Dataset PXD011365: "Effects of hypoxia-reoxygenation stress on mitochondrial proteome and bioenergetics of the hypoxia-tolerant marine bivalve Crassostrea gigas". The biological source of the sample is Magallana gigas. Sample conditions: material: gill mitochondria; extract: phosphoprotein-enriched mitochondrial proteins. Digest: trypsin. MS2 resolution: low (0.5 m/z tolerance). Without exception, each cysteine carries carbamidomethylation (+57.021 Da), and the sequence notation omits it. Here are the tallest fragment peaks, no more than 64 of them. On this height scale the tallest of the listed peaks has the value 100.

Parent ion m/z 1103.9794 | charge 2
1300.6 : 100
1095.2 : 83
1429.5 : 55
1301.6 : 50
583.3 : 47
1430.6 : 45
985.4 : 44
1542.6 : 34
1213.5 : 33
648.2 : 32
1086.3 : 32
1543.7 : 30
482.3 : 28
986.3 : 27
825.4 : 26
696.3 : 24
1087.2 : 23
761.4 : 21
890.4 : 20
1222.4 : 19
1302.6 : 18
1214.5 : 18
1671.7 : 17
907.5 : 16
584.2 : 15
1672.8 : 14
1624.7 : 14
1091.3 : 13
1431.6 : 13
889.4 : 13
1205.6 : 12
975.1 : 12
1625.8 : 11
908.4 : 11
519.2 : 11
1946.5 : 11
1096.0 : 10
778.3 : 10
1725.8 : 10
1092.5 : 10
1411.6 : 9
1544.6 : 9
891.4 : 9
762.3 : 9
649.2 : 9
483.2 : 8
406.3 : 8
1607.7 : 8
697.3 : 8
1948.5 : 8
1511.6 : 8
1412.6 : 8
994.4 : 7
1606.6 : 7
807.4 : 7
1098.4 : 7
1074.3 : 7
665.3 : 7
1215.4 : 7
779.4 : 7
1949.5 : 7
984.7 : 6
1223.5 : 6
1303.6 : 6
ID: QMFEELESDLCEITGYDK
Chance of being right: 99%
Precursor error: -0.2 ppm; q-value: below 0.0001; From protein: glycine dehydrogenase (aminomethyl-transferring) (CGI_10021361, K1RG52); Location: 610-627; Organism: Magallana gigas; Order not fixed by the main ion series: Q1-E4, G15-K18
Identified fragments: y4 (482.3), y4 isotope (483.2), b4-NH3 (519.2), y5 (583.3), y5 isotope (584.2), b5-NH3 (648.2), b5-NH3 isotope (649.2), b5 (665.3), y6 (696.3), y6 isotope (697.3), b6-NH3 (761.4), b6-NH3 isotope (762.3), b6 (778.3), y7-H2O (807.4), y7 (825.4), b7-H2O (889.4), b7-NH3 (890.4), b7-NH3 isotope (891.4), b7 (907.5), b7 isotope (908.4), y8 (985.4), y8 isotope (986.3), b8 (994.4), b9-H2O (1091.3), b9-H2O isotope (1092.5), p-H2O²⁺ (1095.2), y9 (1098.4), b10-NH3 (1205.6), y10 (1213.5), y10 isotope (1214.5), b10 (1222.4), b10 isotope (1223.5), y11 (1300.6), y11 isotope (1301.6), y12-H2O (1411.6), y12 (1429.5), y12 isotope (1430.6), b12 (1511.6), y13 (1542.6), y13 isotope (1543.7), b13-H2O (1606.6), b13-NH3 (1607.7), b13 (1624.7), b13 isotope (1625.8), y14 (1671.7), y14 isotope (1672.8), b14 (1725.8)